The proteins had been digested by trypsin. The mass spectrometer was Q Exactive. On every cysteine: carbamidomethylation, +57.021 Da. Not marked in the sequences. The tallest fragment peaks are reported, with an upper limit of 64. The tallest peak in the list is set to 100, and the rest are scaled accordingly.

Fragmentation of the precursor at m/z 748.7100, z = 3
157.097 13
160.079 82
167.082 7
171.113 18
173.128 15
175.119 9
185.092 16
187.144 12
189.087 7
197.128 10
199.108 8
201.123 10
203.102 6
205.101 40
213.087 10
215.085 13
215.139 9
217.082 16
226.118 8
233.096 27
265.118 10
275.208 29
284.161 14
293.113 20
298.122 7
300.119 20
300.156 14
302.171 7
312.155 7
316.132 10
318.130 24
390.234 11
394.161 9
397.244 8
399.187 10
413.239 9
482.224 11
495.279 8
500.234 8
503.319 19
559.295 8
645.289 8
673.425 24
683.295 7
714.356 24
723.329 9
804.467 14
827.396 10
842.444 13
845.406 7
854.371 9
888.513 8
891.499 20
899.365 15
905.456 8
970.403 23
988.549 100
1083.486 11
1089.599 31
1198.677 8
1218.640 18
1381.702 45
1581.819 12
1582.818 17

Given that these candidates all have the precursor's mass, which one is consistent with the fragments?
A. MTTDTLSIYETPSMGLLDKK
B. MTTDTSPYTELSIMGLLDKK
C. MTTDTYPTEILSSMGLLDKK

Candidate A. Count of matched b and y ions: 12 for A, 6 for B and 7 for C.

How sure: 0.99
Fragment matches: y2 (275.208) | y3 (390.234) | y4 (503.319) | y6 (673.425) | y7 (804.467) | y8 (891.499) | y9 (988.549) | y10 (1089.599) | y11 (1218.640) | y12 (1381.702) | y14 (1581.819) | b2 (233.096) | b2-H2O (215.085) | b3-H2O (316.132) | b6-H2O (645.289) | b8-H2O (845.406) | a2 (205.101) | internal-PS-CO (157.097) | internal-PS-H2O (167.082) | internal-GL (171.113) | internal-LS-CO (173.128) | internal-PS (185.092) | internal-TL-CO (187.144) | internal-TD-CO (189.087) | internal-TL-H2O (197.128) | internal-TP (199.108) | internal-LS (201.123) | internal-TT (203.102) | internal-TL (215.139) | internal-TD (217.082) | internal-YE-CO (265.118) | internal-TLS-H2O (284.161) | internal-YE (293.113) | internal-TTD-H2O (300.119) | internal-TLS (302.171) | internal-TTD (318.130) | internal-YET (394.161) | y14 isotope (1582.818)